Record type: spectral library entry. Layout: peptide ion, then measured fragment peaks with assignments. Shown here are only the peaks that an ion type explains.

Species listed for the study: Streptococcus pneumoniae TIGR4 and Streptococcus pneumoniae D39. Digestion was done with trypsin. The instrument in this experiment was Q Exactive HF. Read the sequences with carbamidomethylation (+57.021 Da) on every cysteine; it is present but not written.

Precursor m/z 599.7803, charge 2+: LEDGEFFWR
86.097 100 L/I immonium
102.056 8 E immonium
120.080 6 F immonium
175.118 11 y1
215.139 54 a2
243.131 14 b2
302.095 6 int. EDG
344.174 8 y2-NH3
361.190 9 y2
508.262 6 y3
655.332 17 y4
841.404 21 y6
956.426 19 y7
ID confidence: 0.99

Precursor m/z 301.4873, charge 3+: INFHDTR
86.097 100 L/I immonium
110.072 25 H immonium
120.081 21 F immonium
175.118 10 y1
264.628 34 y4++
276.166 73 y2
391.199 19 y3
528.247 13 y4
ID confidence: 0.95

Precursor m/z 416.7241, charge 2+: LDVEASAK
72.081 19 V immonium
86.096 100 L/I immonium
129.102 11 y1-H2O
130.087 6 y1-NH3
147.112 15 y1
201.123 31 a2
218.150 9 y2
229.118 25 b2
305.182 16 y3
344.142 7 int. DVE
358.205 5 y4-H2O
376.217 21 y4
487.247 5 y5-H2O
505.259 8 y5
604.323 11 y6
ID confidence: 0.99

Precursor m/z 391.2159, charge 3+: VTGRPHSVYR
110.072 3 H immonium
112.087 9 R-NH3 immonium
136.076 10 Y immonium
158.093 6 y1-NH3
159.076 3 int. TG
173.129 10 a2
175.119 29 y1
201.124 3 b2
235.120 8 int. PH
321.155 9 y2-NH3
331.174 5 y5++
338.183 8 y2
359.186 3 b7-H2O++
368.196 3 b7++
379.699 12 y6++
437.249 6 y3
449.237 4 y7-NH3++
477.748 4 y8-NH3++
486.260 35 y8++
506.268 2 y4-H2O
524.284 18 y4
527.778 10 y9-H2O++
528.276 15 y9-NH3++
536.785 100 y9++
661.334 6 y5
758.391 36 y6
ID confidence: 0.99